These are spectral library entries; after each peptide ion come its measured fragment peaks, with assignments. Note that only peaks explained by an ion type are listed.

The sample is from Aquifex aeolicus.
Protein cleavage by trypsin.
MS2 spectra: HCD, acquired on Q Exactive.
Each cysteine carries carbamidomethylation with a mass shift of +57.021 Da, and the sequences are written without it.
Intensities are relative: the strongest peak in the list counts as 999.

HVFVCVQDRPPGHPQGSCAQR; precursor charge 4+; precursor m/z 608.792
- 175.119[108] y1
- 209.140[880] a2
- 219.149[256] int VF-CO
- 226.119[161] int PQ
- 237.135[664] b2
- 247.144[132] int VF
- 366.191[91] b3-H2O
- 384.202[63] b3
- 407.173[83] int FVC
- 443.696[131] y8-NH3^2
- 452.209[999] y8^2
- 646.303[71] y12^2
- 650.635[129] y17^3
- 678.298[453] y6
- 683.656[82] y18^3
- 696.845[130] b12^2
- 724.351[105] y13^2
- 732.678[483] y19^3
- 733.012[761] y19^3 iso1
- 765.375[209] b13^2
- 765.878[223] b13^2 iso1
- 781.867[70] y14^2
- 806.357[196] y7
- 845.892[170] y15^2
- 895.431[144] y16^2
- 903.409[308] y8
- 975.443[241] y17^2
- 975.946[355] y17^2 iso1
Posterior probability: 99%

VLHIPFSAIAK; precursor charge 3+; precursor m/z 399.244
- 157.133[146] int AI-CO
- 185.128[141] int AI
- 185.164[177] a2
- 200.139[110] y2-H2O
- 218.150[631] y2
- 223.156[163] int LH-CO
- 251.150[506] int LH
- 272.160[155] int SAI
- 331.234[393] y3
- 350.218[999] b3
- 364.235[264] int LHI
- 402.270[214] y4
- 463.303[517] b4
- 489.303[714] y5
- 560.359[94] b5
- 636.379[160] y6
- 733.426[263] y7
Posterior probability: 99%

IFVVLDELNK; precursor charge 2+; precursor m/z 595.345
- 201.124[215] int LD-CO
- 219.149[173] int FV-CO
- 229.118[170] int LD
- 233.165[999] a2
- 247.144[121] int FV
- 261.159[990] b2
- 358.160[142] int LDE
- 360.228[207] b3
- 503.282[124] y4
- 618.306[240] y5
- 731.394[574] y6
- 830.462[706] y7
- 929.533[756] b8
- 1076.603[217] y9
Posterior probability: 99%

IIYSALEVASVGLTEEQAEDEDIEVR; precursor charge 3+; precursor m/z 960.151
- 175.119[758] y1
- 199.181[637] a2
- 227.175[339] b2
- 274.187[570] y2
- 403.228[515] y3
- 516.315[388] y4
- 631.338[351] y5
- 875.411[724] y7
- 1004.456[755] y8
- 1075.486[999] y9
- 1203.556[401] y10
- 1332.599[517] y11
- 1461.635[376] y12
- 1562.687[346] y13
Posterior probability: 90%

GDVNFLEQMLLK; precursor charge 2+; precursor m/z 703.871
- 260.196[253] y2
- 272.124[159] b3
- 361.188[145] int VNF
- 373.281[150] y3
- 389.148[140] int EQM
- 502.233[147] int LEQM
- 504.320[184] y4
- 632.377[194] y5
- 761.423[747] y6
- 874.503[999] y7
- 1021.577[598] y8
- 1135.620[476] y9
Posterior probability: 99%

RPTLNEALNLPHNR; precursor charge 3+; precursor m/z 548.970
- 157.133[189] int AL-CO
- 175.119[178] y1
- 185.129[170] int AL
- 211.144[90] int LP
- 228.134[110] int LN
- 262.140[185] y4^2
- 356.191[94] b6^2
- 391.713[125] b7^2
- 426.220[140] y3
- 523.275[999] y4
- 582.335[166] b5
- 636.349[113] y5
- 711.372[385] b6
- 750.401[306] y6
- 782.417[483] b7
- 863.478[104] y7
- 895.503[225] b8
- 1009.550[298] b9
Posterior probability: 99%